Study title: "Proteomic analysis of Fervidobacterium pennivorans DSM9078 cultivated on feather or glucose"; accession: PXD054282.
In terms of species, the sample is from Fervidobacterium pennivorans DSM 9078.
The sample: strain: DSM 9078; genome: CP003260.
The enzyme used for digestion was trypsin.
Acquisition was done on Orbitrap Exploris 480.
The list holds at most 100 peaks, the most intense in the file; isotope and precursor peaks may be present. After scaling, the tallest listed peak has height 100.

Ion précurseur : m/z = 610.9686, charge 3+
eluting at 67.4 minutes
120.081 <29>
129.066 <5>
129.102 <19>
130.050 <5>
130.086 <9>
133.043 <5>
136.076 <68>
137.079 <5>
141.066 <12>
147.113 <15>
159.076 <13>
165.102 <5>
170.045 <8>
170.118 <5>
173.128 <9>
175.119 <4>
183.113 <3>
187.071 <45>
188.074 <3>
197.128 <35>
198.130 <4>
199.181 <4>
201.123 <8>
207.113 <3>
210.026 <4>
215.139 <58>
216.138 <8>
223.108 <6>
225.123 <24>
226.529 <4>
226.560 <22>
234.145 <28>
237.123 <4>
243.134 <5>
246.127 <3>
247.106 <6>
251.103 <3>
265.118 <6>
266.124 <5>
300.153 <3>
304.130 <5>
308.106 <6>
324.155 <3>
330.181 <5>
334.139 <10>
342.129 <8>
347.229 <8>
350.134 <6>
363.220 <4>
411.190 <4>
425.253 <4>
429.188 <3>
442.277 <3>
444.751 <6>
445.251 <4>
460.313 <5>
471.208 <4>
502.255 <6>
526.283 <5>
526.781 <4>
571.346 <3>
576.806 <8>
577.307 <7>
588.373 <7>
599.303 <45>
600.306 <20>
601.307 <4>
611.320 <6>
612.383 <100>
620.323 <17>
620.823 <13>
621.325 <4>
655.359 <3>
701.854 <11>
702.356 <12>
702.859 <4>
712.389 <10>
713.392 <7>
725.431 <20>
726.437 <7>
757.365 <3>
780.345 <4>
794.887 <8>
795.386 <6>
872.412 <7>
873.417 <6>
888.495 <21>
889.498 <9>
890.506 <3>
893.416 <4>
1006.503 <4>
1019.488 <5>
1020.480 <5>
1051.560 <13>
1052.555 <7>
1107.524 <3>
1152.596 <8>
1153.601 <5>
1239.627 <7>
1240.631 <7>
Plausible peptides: {"ELGEYSTYYHQLLSK": "confident"}
Mods: none; Molecular formula: C84H123N19O27; Measured neutral mass: 1829.884 Da; Stretches of unproven order: E1-L2
Matched peaks: 136.08 Imm-Y, 215.14 a2, 187.07 GE internal, 234.15 y2, 225.12 b2-H2O, 888.50 y7, 725.43 y6, 129.10 y1-H2O, 620.32 y10^2, 147.11 y1, 159.08 GE-CO internal, 1051.56 y8, 620.82 y10^2 iso1, 702.36 y11^2 iso1, 701.85 y11^2, 130.09 y1-NH3, 889.50 y7 iso1, 173.13 LS-CO internal, 1152.60 y9, 794.89 y13^2, 576.81 y9^2, 201.12 LS internal, 347.23 y3, 1052.56 y8 iso1, 726.44 y6 iso1, 1239.63 y10, 1240.63 y10 iso1, 577.31 y9^2 iso1, 588.37 y5, 223.11 YS-CO internal, 795.39 y13^2 iso1, 444.75 y7^2, 350.13 GEY internal, 265.12 TY internal, 247.11 TY-H2O internal, 460.31 y4, 137.08 Imm-Y iso1, 526.28 y8^2, 243.13 b2, 266.12 HQ internal, 1153.60 y9 iso1, 445.25 y7^2 iso1, 780.35 b7, 621.33 y10^2 iso2, 526.78 y8^2 iso1, 237.12 TY-CO internal, 411.19 b4-H2O, 702.86 y11^2 iso2, 363.22 y6^2, 890.51 y7 iso2, 251.10 YS internal, 429.19 YHQ internal, 757.37 y12-H2O^2, 300.15 b3, 571.35 y5-NH3, 188.07 GE internal iso1, 183.11 LS-H2O internal